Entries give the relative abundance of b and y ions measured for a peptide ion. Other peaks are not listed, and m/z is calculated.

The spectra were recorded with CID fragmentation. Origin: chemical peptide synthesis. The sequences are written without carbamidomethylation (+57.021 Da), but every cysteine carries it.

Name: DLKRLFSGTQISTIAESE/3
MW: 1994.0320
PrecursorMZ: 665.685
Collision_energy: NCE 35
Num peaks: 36
229.118 1 b2
235.092 10 y2
257.161 1 b4(2+)
357.213 1 b3
364.135 2 y3
387.237 1 b6(2+)
430.753 1 b7(2+)
435.172 5 y4
459.264 1 b8(2+)
509.788 1 b9(2+)
513.314 1 b4
548.256 2 y5
573.817 4 b10(2+)
626.398 1 b5
630.359 12 b11(2+)
649.304 3 y6
724.399 6 b13(2+)
736.336 6 y7
773.467 2 b6
780.941 17 b14(2+)
816.459 30 b15(2+)
819.920 1 y15(2+)
849.420 1 y8
860.499 1 b7
880.981 100 b16(2+)
883.968 1 y16(2+)
917.520 1 b8
924.497 43 b17(2+)
940.510 1 y17(2+)
977.479 1 y9
1018.568 1 b9
1078.526 1 y10
1135.548 1 y11
1146.627 1 b10
1222.580 1 y12
1259.711 1 b11

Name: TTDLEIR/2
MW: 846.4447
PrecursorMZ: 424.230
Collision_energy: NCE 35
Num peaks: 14
175.119 20 y1
203.103 33 b2
265.668 1 y4(2+)
288.203 7 y2
318.130 9 b3
323.182 4 y5(2+)
373.706 4 y6(2+)
417.246 14 y3
431.214 3 b4
530.330 15 y4
560.256 3 b5
645.357 100 y5
673.340 12 b6
746.404 4 y6

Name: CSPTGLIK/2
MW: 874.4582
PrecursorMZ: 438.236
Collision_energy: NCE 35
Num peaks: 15
147.113 3 y1
248.070 29 b2
260.197 5 y2
266.179 1 y5(2+)
314.705 10 y6(2+)
345.123 1 b3
358.221 1 y7(2+)
373.281 1 y3
446.170 1 b4
503.192 1 b5
531.350 2 y5
616.276 2 b6
628.403 100 y6
715.435 3 y7
729.360 4 b7

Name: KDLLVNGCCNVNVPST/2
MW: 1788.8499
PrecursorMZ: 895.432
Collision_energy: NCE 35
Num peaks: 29
304.150 26 y3
357.213 2 b3
403.219 2 y4
470.297 3 b4
517.262 3 y5
569.366 9 b5
616.330 1 y6
637.305 1 b11(2+)
683.409 5 b6
694.326 4 b12(2+)
730.373 4 y7
740.430 3 b7
743.861 28 b13(2+)
792.387 6 b14(2+)
835.903 100 b15(2+)
900.461 2 b8
1050.434 1 y9
1060.491 3 b9
1107.456 3 y10
1174.534 3 b10
1221.499 9 y11
1273.603 10 b11
1320.567 2 y12
1387.646 5 b12
1433.651 1 y13
1486.714 96 b13
1546.735 1 y14
1583.767 1 b14
1661.762 1 y15

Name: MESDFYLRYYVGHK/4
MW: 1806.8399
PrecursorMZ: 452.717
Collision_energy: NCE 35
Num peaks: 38
142.589 1 y2(2+)
147.113 2 y1
147.425 2 y4(3+)
171.100 1 y3(2+)
220.634 2 y4(2+)
256.134 1 y6(3+)
261.090 16 b2
284.172 2 y2
302.166 1 y5(2+)
308.168 1 y7(3+)
341.193 19 y3
345.863 4 y8(3+)
348.122 2 b3
383.698 3 y6(2+)
400.217 14 y9(3+)
440.262 12 y4
461.748 12 y7(2+)
463.149 17 b4
518.290 60 y8(2+)
521.737 2 b8(2+)
554.585 100 b13(3+)
559.607 30 y13(3+)
599.822 64 y9(2+)
603.268 8 b9(2+)
603.325 8 y5
610.218 18 b5
673.356 32 y10(2+)
684.800 7 b10(2+)
730.870 4 y11(2+)
734.334 1 b11(2+)
766.388 3 y6
773.281 2 b6
774.386 3 y12(2+)
831.375 1 b13(2+)
886.365 1 b7
1042.466 1 b8
1205.530 1 b9
1368.593 1 b10

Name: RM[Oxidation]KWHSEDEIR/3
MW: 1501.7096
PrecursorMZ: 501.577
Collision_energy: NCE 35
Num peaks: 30
175.119 11 y1
209.126 1 y3(2+)
216.623 1 b3(2+)
288.203 79 y2
304.144 3 b2
309.663 2 b4(2+)
331.161 5 y5(2+)
374.677 6 y6(2+)
378.192 40 b5(2+)
417.246 21 y3
421.708 13 b6(2+)
432.239 7 b3
443.207 10 y7(2+)
486.229 25 b7(2+)
532.273 10 y4
536.246 4 y8(2+)
543.743 20 b8(2+)
600.294 66 y9(2+)
608.264 100 b9(2+)
618.318 5 b4
661.315 15 y5
664.806 18 b10(2+)
673.812 34 y10(2+)
748.347 48 y6
755.377 2 b5
842.409 1 b6
885.406 4 y7
1071.485 1 y8
1086.479 1 b8
1199.580 1 y9

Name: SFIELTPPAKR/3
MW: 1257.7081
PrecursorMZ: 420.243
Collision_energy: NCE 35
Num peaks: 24
152.111 1 y2(2+)
175.119 1 y1
235.108 22 b2
236.156 3 y4(2+)
284.682 13 y5(2+)
303.214 2 y2
335.206 5 y6(2+)
348.192 5 b3
374.251 1 y3
391.748 8 y7(2+)
456.269 27 y8(2+)
471.304 1 y4
477.234 2 b4
512.811 100 y9(2+)
568.357 2 y5
586.345 2 y10(2+)
590.318 1 b5
669.404 1 y6
691.366 2 b6
782.488 1 y7
788.419 1 b7
885.472 1 b8
911.531 1 y8
956.509 1 b9

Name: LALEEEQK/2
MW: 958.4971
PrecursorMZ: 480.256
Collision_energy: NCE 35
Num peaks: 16
147.113 1 y1
185.128 29 b2
275.171 3 y2
298.213 7 b3
331.653 1 y5(2+)
388.195 35 y6(2+)
404.214 4 y3
423.714 2 y7(2+)
427.255 6 b4
533.257 17 y4
556.298 3 b5
662.299 36 y5
685.340 4 b6
775.383 100 y6
813.399 6 b7
846.420 15 y7

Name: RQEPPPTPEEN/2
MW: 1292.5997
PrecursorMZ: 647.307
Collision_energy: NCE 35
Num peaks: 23
262.103 2 y2
285.167 3 b2
304.661 1 b5(2+)
353.188 1 b6(2+)
391.146 1 y3
403.711 1 b7(2+)
414.210 50 b3
452.238 1 b8(2+)
488.199 71 y4
511.262 8 b4
516.759 1 b9(2+)
581.280 57 b10(2+)
589.246 2 y5
608.315 5 b5
686.299 3 y6
705.368 2 b6
783.352 7 y7
806.416 100 b7
880.405 48 y8
903.468 1 b8
1009.447 2 y9
1032.511 7 b9
1161.553 3 b10